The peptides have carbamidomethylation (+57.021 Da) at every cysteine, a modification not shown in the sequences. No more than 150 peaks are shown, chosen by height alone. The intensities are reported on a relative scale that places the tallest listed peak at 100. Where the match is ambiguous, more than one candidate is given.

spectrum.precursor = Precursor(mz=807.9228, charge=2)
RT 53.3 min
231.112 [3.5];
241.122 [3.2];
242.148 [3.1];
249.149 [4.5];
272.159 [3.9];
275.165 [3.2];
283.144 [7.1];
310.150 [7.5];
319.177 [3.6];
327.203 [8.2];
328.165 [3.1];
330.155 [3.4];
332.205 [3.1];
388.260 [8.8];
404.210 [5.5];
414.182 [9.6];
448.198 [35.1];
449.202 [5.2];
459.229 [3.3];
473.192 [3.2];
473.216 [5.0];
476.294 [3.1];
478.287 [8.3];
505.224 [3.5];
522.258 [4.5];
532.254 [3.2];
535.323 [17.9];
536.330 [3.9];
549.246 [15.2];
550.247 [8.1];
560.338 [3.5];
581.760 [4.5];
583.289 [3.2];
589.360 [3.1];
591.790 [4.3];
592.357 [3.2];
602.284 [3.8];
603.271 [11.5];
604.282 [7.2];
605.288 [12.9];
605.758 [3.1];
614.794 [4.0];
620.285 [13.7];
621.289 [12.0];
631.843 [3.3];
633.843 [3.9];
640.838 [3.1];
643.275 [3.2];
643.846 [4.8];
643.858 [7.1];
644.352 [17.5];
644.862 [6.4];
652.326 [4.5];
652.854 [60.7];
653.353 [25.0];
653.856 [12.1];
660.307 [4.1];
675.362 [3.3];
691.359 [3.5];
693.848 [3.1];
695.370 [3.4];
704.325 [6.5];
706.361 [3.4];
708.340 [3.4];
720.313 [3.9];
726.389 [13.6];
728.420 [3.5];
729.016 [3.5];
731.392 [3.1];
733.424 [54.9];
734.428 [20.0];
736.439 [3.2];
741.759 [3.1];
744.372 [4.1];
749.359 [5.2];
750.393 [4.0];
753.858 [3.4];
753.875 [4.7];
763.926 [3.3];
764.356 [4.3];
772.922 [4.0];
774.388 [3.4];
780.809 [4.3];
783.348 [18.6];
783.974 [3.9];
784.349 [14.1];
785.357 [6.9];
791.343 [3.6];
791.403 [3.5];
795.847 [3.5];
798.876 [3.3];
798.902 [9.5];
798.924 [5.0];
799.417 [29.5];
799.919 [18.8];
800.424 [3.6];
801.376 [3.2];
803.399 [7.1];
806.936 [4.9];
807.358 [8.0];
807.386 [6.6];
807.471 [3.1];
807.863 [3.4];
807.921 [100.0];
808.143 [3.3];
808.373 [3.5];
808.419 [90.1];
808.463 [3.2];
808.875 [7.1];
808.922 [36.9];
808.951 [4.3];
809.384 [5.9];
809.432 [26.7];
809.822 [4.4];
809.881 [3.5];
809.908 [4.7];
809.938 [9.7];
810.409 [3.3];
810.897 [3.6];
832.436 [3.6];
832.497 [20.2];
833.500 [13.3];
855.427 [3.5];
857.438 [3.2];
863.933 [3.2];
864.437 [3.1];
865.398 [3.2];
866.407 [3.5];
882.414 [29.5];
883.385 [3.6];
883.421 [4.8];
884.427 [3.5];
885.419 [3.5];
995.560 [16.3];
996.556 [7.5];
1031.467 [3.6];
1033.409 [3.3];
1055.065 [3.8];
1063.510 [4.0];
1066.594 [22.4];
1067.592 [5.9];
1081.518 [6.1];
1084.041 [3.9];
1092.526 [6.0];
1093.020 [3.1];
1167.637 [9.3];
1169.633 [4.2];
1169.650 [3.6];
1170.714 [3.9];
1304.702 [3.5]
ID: YFHTAYVPTFIKQ
Confidence: 0.99
Modified residues: none
Chemical formula: C80H111N17O19
Error: +4.2 ppm
Intensity explained: 61%
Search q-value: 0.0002
Observed mass: 1613.831 Da
Termini: one end was not made by the enzyme
Annotated peaks: 388.260 y3 | 535.323 y4 | 733.424 y6 | 832.497 y7 | 995.560 y8 | 1066.594 y9 | 1167.637 y10 | 1304.702 y11 | 652.854 y11^2 | 726.389 y12^2 | 448.198 b3 | 549.246 b4 | 620.285 b5 | 783.348 b6 | 882.414 b7 | 643.846 y11-18^2 | 605.288 b10-18^2 | 283.144 a2 | 798.924 p-18^2 | 799.417 p-17^2 | 807.921 p^2 | 310.150 internal HTA | 473.216 internal HTAY | 449.202 b3+i | 536.330 y4+i | 550.247 b4+i | 653.353 y11^2+i | 653.856 y11^2+2i | 734.428 y6+i | 784.349 b6+i | 785.357 b6+2i | 799.919 p-17^2+i | 800.424 p-17^2+2i | 808.419 p^2+i | 808.922 p^2+2i | 833.500 y7+i | 883.421 b7+i | 884.427 b7+2i | 996.556 y8+i | 1067.592 y9+i

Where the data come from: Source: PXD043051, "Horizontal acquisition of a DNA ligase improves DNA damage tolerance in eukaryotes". Taxon: Adineta vaga. The sample: material: whole animal soluble protein extract. For digestion, trypsin was used. The measurements were made on timsTOF Pro.